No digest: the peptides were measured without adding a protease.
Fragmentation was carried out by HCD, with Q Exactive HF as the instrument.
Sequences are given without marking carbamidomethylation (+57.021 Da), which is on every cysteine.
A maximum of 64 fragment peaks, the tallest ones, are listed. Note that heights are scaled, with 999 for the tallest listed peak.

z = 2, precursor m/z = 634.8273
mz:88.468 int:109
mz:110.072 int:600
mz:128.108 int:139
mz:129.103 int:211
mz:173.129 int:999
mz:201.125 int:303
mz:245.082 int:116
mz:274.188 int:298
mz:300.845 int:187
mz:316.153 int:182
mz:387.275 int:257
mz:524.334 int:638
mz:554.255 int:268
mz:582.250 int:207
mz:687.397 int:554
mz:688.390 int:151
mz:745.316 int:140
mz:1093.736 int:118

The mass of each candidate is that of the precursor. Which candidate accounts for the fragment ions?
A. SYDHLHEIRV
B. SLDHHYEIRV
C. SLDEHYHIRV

Final answer: C, SLDEHYHIRV. Matches (b and y ions) = 2 for A, 4 for B and 8 for C.

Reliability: 99%
Peak assignments:
110.072	immonium H
173.129	a2
201.125	b2
274.188	y2
316.153	b3
387.275	y3
524.334	y4
582.250	b5
687.397	y5
745.316	b6